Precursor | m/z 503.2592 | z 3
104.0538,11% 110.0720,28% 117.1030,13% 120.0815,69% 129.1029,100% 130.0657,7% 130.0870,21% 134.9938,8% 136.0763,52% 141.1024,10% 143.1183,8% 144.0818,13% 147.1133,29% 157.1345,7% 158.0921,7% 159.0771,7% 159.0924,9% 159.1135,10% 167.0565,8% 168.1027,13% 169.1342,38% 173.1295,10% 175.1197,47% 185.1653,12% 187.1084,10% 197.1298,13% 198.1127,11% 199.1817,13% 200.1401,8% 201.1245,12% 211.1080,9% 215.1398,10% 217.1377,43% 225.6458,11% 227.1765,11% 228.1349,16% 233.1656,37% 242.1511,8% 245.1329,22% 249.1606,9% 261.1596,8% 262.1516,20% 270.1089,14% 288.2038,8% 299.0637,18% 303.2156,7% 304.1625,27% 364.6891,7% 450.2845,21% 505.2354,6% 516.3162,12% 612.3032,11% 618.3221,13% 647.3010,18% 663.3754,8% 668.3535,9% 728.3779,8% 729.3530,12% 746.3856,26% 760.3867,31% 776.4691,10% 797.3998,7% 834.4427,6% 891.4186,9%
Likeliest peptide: KPGDVDVEW[Dioxidation]FKR
Posterior probability: 75%
Close rivals: none of these 25%
Assigned peaks: immonium F at 120.0815, y(1)-NH3 at 158.0921, immonium W at 159.0924, y(1) at 175.1197, y(3)++ at 225.6458, y(2) at 303.2156, y(3) at 450.2845, b(6) at 612.3032, y(4) at 668.3535, y(5) at 797.3998

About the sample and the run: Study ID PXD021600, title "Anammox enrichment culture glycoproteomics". Species listed for the study: Candidatus Kuenenia stuttgartensis and Candidatus Brocadia sapporoensis. Recorded for this sample: material: enrichment culture biomass. Proteins were subjected to digestion with trypsin. The fragmentation method was HCD, and the measurements were made on Q Exactive.